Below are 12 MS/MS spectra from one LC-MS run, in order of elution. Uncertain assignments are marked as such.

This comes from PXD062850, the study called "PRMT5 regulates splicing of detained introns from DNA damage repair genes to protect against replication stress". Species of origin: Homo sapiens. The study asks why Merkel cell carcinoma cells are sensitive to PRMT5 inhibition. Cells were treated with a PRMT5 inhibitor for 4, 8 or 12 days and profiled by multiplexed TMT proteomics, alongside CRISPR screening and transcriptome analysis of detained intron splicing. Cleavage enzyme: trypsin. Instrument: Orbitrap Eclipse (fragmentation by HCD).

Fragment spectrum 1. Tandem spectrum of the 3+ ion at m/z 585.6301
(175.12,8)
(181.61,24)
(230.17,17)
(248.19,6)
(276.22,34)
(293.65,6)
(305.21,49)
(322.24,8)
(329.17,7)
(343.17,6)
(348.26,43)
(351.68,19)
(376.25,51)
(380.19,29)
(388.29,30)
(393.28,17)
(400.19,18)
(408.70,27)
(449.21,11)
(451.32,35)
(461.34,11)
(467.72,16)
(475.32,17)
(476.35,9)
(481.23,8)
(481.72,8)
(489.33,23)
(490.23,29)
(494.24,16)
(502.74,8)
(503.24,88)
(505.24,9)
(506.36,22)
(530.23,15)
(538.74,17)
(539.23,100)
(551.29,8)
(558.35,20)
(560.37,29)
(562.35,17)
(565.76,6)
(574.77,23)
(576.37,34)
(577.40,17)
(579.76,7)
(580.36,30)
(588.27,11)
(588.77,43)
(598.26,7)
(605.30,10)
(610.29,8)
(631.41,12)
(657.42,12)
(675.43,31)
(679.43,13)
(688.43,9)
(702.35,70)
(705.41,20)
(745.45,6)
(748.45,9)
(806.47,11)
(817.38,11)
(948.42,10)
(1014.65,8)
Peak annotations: y1 175.12, y5 605.30, y6 702.35, y6++ 351.68, y7 817.38, y8 948.42, b1 376.25, b2 475.32, b3 576.37, b4 675.43, b5 806.47, y5-NH3 588.27, y6-NH3++ 343.17, y7-H2O++ 400.19, b3-H2O 558.35, b4-H2O 657.42, a1 348.26, whole tag 305.21
Proposed sequence: [+304.2071]-AVTVMMDPNSTQR selected as M+1 [90%]

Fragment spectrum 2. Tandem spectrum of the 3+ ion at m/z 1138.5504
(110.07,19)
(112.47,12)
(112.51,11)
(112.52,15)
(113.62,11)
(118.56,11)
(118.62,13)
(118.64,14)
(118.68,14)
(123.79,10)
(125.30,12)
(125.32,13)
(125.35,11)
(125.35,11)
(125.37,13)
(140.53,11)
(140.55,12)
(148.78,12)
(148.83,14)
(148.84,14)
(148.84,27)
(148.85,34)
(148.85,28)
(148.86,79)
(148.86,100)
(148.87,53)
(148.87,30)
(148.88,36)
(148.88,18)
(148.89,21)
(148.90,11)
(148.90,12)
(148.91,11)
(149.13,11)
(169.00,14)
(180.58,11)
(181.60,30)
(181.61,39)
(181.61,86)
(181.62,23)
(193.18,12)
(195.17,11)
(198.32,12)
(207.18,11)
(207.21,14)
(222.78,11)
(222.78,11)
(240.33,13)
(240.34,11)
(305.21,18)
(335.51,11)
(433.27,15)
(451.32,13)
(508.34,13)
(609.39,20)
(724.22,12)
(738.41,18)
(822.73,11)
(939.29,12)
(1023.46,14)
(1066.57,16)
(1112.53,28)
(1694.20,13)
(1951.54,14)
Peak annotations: y1 451.32, y2 508.34, y3 609.39, y8 1066.57, b1 433.27, b4 738.41, b7 1112.53, b15++ 1023.46, immonium H 110.07, whole tag 305.21
Proposed sequence: [+304.2071]-QGTFC[+57.0215]VDC[+57.0215]ETYHTAASTLGSQGQTGK[+304.2071] selected as M+1 [90%]

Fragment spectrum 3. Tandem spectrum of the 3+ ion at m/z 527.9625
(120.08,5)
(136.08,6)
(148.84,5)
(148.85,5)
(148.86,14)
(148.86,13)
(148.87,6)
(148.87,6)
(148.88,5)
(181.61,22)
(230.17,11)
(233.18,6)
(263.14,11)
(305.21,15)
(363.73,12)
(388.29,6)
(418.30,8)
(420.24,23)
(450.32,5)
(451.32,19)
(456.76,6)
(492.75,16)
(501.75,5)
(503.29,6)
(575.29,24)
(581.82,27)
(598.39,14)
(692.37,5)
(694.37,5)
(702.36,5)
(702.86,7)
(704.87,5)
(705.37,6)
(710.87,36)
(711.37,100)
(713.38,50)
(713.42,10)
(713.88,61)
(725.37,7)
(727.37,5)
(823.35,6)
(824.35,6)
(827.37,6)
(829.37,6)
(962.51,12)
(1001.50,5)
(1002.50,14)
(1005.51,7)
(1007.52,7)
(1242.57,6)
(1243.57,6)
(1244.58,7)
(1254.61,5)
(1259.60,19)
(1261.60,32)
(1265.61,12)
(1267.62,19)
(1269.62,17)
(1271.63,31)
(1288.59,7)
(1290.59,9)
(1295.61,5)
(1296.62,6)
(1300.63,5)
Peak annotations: y1 451.32, y2 598.39, y7++ 581.82, b1 420.24, immonium F 120.08, whole tag 305.21
Proposed sequence: [+304.2071]-DSIINDFK[+304.2071] with a sodium ion in place of a proton (+21.982 Da) (unlocalised) [40%]; or something unlisted [60%]

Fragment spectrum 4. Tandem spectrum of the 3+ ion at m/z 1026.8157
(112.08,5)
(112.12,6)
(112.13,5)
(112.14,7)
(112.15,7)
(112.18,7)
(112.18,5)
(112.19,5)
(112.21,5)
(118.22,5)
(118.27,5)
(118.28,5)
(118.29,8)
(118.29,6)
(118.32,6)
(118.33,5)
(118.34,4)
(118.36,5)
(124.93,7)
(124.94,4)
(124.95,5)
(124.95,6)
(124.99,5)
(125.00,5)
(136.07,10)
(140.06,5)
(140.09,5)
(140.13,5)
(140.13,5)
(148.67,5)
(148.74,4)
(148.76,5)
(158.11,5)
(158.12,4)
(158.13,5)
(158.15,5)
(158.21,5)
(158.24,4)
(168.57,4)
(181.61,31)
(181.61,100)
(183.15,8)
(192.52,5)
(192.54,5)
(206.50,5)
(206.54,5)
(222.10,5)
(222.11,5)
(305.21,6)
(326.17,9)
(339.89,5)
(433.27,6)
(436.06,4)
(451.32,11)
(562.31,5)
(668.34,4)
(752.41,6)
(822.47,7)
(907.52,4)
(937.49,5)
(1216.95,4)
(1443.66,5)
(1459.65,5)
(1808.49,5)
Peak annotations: y1 451.32, y4 752.41, b1 433.27, b2 562.31, b4 822.47, b5 937.49, b9 1459.65, immonium Y 136.07, whole tag 305.21
Proposed sequence: [+304.2071]-QELFDEDYDYPLDYNTGEDK[+304.2071] selected as M+1 [80%]; or something unlisted [20%]

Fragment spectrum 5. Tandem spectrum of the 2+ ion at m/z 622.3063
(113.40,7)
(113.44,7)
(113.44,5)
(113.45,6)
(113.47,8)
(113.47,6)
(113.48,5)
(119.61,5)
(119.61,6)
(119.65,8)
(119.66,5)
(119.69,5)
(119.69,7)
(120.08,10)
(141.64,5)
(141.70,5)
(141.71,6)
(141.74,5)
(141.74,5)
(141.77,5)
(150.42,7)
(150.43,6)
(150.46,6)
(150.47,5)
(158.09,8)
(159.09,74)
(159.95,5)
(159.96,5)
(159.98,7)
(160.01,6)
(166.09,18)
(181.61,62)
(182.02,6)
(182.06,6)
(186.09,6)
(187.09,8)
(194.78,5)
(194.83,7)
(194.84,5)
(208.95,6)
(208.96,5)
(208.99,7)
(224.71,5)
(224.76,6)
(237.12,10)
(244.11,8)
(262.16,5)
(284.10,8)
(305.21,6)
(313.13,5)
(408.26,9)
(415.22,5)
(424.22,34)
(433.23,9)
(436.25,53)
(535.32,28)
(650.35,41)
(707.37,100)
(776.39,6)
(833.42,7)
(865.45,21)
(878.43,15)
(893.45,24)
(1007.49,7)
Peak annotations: y1 166.09, y2 237.12, b1 436.25, b2 535.32, b3 650.35, b4 707.37, b5 893.45, b6 1007.49, a1 408.26, a5 865.45, int NA-CO 158.09, int NA 186.09, int GW 244.11, immonium F 120.08, immonium W 159.09, whole tag 305.21
Proposed sequence: [+304.2071]-MVDGWNAF [99%]

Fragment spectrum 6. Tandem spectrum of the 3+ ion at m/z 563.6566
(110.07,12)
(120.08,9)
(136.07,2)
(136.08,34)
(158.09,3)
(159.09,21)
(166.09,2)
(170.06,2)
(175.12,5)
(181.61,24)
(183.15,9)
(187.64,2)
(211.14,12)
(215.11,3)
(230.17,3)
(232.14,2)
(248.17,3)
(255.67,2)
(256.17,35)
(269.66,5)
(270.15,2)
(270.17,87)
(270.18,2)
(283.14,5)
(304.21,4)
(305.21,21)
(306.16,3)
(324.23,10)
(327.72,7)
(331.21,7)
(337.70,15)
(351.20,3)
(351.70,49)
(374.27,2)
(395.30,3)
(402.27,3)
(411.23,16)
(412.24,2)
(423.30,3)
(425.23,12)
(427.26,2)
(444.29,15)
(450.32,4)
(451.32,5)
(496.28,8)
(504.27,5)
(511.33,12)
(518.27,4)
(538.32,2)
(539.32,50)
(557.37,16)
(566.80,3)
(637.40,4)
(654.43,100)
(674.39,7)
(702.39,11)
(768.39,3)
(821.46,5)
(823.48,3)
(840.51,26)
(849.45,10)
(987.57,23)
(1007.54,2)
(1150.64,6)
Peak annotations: y1 175.12, y2 232.14, y3 331.21, y4 444.29, y5 557.37, y6 654.43, y6++ 327.72, y7 840.51, y8 987.57, y9 1150.64, b1 402.27, b2 539.32, b2++ 270.17, b3 702.39, b3++ 351.70, b4 849.45, b4++ 425.23, b5++ 518.27, b6++ 566.80, y1-NH3 158.09, y2-NH3 215.11, y4-NH3 427.26, y6-NH3 637.40, y7-NH3 823.48, y7-NH3++ 412.24, a1 374.27, a2 511.33, a3 674.39, a4 821.46, int PL-CO 183.15, int PL 211.14, int PLL 324.23, int PLLV 423.30, immonium H 110.07, immonium F 120.08, immonium Y 136.08, immonium W 159.09, whole tag 305.21
Proposed sequence: [+304.2071]-PHYFWPLLVGR [99%]

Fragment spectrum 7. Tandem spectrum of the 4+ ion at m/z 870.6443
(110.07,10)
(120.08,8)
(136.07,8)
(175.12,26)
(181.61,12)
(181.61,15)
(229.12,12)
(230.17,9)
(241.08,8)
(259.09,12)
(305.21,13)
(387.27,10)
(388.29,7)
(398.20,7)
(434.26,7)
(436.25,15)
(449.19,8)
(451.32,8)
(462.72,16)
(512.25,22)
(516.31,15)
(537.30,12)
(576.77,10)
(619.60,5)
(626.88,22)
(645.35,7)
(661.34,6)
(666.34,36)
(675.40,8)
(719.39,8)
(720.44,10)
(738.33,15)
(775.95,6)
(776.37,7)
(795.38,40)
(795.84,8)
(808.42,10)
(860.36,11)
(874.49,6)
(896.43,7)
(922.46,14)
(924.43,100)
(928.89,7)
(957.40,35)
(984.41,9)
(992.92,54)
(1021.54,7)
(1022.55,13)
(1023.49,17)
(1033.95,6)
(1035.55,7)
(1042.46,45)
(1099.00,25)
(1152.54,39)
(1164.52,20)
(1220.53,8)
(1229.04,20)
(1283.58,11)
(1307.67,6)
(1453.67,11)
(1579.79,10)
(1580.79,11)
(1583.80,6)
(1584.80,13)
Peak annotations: y1 175.12, y3 387.27, y4 516.31, y5 645.35, y6 808.42, y7 922.46, y8 1035.55, y12 1453.67, y13++ 795.84, y14++ 860.36, y15++ 928.89, y15+++ 619.60, y16++ 957.40, y17++ 992.92, y18++ 1042.46, y19++ 1099.00, y20++ 1164.52, y21++ 1229.04, b1 436.25, b2 537.30, b3 666.34, b4 795.38, b5 924.43, b6 1023.49, b7 1152.54, b8 1283.58, y17-NH3++ 984.41, y18-NH3++ 1033.95, y21-NH3++ 1220.53, a5 896.43, int EV 229.12, int EE-H2O 241.08, int EE 259.09, immonium H 110.07, immonium Y 136.07, whole tag 305.21
Proposed sequence: [+304.2071]-MTEEEVEMLVAGHEDSNGC[+57.0215]INYEELVR and a sodium ion in place of a proton (+21.982 Da), position not fixed by the fragments [90%]

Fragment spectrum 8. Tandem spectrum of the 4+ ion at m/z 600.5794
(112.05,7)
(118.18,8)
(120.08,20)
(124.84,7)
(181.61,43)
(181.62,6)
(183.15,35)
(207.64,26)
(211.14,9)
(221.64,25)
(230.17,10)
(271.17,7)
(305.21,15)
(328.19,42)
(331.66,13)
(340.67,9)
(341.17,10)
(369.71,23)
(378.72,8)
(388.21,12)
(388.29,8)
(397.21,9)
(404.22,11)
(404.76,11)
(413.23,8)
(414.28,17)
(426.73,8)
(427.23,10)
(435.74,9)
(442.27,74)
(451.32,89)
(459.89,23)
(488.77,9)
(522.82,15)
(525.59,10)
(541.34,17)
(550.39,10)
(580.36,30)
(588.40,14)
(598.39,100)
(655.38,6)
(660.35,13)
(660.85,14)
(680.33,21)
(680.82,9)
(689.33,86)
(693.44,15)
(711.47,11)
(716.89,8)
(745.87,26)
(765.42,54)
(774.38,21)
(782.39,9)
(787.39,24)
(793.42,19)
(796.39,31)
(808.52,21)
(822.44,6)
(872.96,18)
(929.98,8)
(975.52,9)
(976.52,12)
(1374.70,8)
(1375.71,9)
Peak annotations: y1 451.32, y2 598.39, y3 711.47, y4 808.52, y4++ 404.76, y8++ 660.35, y9++ 716.89, y10++ 765.42, y11++ 822.44, y12++ 872.96, y13++ 929.98, b1 442.27, b1++ 221.64, b2 541.34, b2++ 271.17, b3 655.38, b3++ 328.19, b4++ 378.72, b5++ 435.74, b9++ 689.33, b10++ 745.87, b11++ 796.39, b4-H2O++ 369.71, b5-H2O++ 426.73, b5-NH3++ 427.23, b9-NH3++ 680.82, b11-H2O++ 787.39, a1 414.28, int PL-CO 183.15, int PL 211.14, immonium F 120.08, whole tag 305.21, y8++ isotope 660.85
Proposed sequence: [+304.2071]-HVNTNPLC[+57.0215]DLTPIFK[+304.2071] with a sodium ion in place of a proton (+21.982 Da) (unlocalised) [90%]

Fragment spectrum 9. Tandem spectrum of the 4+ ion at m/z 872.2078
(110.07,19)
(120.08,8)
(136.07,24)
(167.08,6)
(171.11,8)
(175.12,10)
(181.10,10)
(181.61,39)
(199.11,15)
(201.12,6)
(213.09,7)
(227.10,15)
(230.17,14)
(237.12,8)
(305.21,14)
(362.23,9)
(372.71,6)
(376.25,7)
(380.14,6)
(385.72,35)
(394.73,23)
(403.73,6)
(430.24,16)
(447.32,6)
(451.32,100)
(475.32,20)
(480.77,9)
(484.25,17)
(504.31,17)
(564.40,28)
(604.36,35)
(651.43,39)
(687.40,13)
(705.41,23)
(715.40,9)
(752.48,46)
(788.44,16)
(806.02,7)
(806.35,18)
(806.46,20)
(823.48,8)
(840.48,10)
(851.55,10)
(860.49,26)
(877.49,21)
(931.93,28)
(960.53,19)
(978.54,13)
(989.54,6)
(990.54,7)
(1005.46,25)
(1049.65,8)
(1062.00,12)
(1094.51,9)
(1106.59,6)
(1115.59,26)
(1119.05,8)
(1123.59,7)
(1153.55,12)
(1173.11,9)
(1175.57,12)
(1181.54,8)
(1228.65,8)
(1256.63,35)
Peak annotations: y1 451.32, y2 564.40, y3 651.43, y4 752.48, y5 851.55, y7 1049.65, y17++ 1115.59, y18++ 1173.11, b1 362.23, b2 475.32, b3 604.36, b4 705.41, b5 806.46, b6 877.49, b7 978.54, b9 1256.63, y17-H2O++ 1106.59, b4-H2O 687.40, b5-H2O 788.44, b7-H2O 960.53, b8-H2O 1123.59, a2 447.32, int PT-CO 171.11, int PT-H2O 181.10, int PT 199.11, int TV 201.12, int DP 213.09, int PE 227.10, int TYD 380.14, immonium F 120.08, immonium Y 136.07, whole tag 305.21
Proposed sequence: [+304.2071]-GLETTATYDPETQEFILNSPTVTSIK[+304.2071] + a sodium ion in place of a proton (+21.982 Da) (site open) [90%]

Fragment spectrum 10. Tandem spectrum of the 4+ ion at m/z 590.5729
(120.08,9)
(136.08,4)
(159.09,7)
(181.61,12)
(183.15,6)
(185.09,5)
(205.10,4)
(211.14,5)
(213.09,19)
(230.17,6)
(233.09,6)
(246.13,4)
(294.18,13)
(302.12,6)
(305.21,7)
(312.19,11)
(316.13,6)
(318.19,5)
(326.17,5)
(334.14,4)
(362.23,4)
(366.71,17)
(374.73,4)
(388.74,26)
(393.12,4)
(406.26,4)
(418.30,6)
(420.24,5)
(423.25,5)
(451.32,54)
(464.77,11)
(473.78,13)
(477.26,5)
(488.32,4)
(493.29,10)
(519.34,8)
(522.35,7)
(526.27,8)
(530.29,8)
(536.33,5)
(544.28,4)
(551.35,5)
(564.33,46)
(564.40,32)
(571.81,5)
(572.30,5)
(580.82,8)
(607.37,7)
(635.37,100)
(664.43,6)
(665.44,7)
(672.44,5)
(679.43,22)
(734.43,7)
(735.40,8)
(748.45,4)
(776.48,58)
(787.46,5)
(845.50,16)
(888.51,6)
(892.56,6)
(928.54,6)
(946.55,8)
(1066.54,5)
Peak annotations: y1 451.32, y2 564.40, y3 679.43, y4 776.48, y4++ 388.74, b2 493.29, b3 564.33, b4 635.37, b6 845.50, b7 946.55, b7-H2O 928.54, a3 536.33, a4 607.37, int PL-CO 183.15, int PD-CO 185.09, int TM-CO 205.10, int PL 211.14, int PD 213.09, int TM 233.09, int PLT-H2O 294.18, int PLT 312.19, int TMT-H2O 316.13, int LPD 326.17, int TMT 334.14, int TMC[+57.0215] 393.12, int PLTMT 544.28, whole tag 305.21
Proposed sequence: [+304.2071]-STAAPLTMTMC[+57.0215]LPDLK[+304.2071] selected as M+1 [99%]

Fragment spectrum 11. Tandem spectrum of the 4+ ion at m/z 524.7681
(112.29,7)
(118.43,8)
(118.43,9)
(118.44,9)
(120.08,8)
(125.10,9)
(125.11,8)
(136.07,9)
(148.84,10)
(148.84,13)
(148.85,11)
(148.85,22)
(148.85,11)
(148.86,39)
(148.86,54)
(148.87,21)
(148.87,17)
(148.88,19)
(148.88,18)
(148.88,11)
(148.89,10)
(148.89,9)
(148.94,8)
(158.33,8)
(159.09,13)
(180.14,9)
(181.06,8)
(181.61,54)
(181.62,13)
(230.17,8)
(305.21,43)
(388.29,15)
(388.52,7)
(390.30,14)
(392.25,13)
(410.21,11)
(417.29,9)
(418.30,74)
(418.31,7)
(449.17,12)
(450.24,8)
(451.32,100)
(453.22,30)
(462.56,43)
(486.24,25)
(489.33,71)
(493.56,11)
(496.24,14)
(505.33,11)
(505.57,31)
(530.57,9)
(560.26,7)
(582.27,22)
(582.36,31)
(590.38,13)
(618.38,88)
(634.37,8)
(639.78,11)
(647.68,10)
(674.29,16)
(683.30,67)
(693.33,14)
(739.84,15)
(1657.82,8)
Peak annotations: y1 451.32, y2 582.36, y7++ 639.78, y8++ 683.30, y9++ 739.84, b1 418.30, b2 489.33, b3 618.38, y8-H2O++ 674.29, a1 390.30, a3 590.38, immonium W 159.09, whole tag 305.21
Proposed sequence: [+304.2071]-LAEISDVWEEMK[+304.2071] + a calcium ion in place of two protons (+37.947 Da) (site open) [90%]

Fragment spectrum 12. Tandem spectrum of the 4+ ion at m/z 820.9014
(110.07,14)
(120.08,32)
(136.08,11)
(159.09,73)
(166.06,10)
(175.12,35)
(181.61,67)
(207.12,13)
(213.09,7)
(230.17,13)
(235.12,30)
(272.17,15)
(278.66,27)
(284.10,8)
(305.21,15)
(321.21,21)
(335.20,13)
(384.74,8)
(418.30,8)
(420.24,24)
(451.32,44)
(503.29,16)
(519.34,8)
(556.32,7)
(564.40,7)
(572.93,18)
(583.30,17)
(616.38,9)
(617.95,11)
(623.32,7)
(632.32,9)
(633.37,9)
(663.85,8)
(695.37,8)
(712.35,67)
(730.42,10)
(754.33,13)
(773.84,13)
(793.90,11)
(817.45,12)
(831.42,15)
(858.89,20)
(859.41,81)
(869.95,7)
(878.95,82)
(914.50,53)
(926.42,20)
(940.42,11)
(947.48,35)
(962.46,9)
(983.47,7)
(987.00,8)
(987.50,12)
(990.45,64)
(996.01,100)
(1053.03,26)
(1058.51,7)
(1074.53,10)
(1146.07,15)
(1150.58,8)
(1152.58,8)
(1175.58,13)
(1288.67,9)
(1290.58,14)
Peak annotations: no ion series assigned
Proposed sequence: none found